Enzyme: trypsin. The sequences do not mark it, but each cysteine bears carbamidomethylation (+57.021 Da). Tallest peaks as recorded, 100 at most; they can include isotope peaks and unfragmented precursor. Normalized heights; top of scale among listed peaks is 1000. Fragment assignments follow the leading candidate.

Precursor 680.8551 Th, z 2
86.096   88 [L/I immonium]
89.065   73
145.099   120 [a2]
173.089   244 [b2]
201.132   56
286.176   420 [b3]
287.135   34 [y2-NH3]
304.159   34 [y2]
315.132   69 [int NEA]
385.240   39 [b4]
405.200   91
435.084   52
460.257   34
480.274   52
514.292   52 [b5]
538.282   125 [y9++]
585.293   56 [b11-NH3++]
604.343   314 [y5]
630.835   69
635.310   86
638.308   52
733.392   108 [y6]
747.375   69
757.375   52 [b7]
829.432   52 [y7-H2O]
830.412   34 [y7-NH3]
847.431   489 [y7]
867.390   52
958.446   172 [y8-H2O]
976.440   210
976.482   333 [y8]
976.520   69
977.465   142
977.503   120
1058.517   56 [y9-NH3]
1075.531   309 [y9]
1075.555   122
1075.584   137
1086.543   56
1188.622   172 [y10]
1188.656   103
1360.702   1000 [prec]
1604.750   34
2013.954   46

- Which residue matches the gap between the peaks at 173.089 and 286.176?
  It works out to 113.087, which fits leucine or isoleucine (L/I) (residue mass 113.084).

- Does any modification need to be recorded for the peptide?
  No reportable modification.

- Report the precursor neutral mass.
  Take the m/z, subtract 1.00728, multiply what remains by 2, and you get 1359.696 Da.

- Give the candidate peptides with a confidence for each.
  1. TALVENEAKTER (confidence 99%)

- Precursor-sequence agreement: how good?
  m/z calculated: 680.8570. Resulting error: -2.8 ppm.

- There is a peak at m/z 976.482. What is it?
  The peak at m/z 976.482 is y8: the last 8 residues (ENEAKTER), charge 1+.

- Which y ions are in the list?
  y2, y5, y6, y7, y8, y9 and y10.